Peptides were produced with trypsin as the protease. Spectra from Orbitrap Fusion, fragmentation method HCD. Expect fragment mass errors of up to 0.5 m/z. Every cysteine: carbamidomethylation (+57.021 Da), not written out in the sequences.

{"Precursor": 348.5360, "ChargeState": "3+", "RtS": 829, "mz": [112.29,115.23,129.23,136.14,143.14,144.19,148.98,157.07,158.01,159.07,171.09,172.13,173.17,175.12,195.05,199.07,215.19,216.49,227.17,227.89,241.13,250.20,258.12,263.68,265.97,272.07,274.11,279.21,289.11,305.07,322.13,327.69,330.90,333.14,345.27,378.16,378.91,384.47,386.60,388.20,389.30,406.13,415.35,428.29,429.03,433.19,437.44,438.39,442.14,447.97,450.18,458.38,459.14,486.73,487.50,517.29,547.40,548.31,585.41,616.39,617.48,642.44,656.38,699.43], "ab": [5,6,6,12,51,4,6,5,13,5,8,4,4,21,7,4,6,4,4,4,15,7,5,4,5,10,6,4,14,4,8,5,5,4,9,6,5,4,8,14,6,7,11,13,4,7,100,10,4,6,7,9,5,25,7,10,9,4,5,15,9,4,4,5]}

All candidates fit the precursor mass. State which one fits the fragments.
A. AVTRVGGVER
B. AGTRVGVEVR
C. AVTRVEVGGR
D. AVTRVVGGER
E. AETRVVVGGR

C, that is, AVTRVEVGGR.

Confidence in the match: 99%
Peak labels:
143.14	a2
157.07	y1-H2O
158.01	y1-NH3
171.09	b2
175.12	y1
272.07	b3
289.11	y3
388.20	y4
428.29	b4
437.44	y8^2
486.73	y9^2
517.29	y5
616.39	y6
656.38	b6